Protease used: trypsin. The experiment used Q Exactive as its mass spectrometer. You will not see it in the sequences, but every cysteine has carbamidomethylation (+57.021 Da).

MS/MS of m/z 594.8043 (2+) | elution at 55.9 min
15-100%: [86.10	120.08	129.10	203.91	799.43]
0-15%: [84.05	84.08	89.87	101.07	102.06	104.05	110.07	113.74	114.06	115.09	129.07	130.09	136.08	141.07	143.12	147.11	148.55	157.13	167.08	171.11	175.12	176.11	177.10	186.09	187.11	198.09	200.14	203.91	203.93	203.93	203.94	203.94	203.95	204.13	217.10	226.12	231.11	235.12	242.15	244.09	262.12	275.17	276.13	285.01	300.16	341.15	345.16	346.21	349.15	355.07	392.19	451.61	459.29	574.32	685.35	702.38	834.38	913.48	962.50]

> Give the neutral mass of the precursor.
Computed: 1187.594 Da. Method: (m/z − 1.00728) × 2.

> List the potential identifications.
AGFNPQDIAAGK (0.99)

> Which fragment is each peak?
147.11 = y(1) +K; 204.13 = y(2) +G; 275.17 = y(3) +A; 346.21 = y(4) +A; 459.29 = y(5) +I; 574.32 = y(6) +D; 702.38 = y(7) +Q; 799.43 = y(8) +P; 913.48 = y(9) +N; 129.07 = b(2) +AG; 276.13 = b(3) +F; 129.10 = y(1)-H2O; 130.09 = y(1)-NH3; 187.11 = y(2)-NH3; 685.35 = y(7)-NH3; 101.07 = a(2); 226.12 = internal PQ; 244.09 = internal QD; 262.12 = internal FN; 300.16 = internal DIA; 341.15 = internal PQD; 84.05 = immonium Q-NH3; 84.08 = immonium K-NH3; 86.10 = immonium L/I; 120.08 = immonium F

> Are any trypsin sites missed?
Count: 0.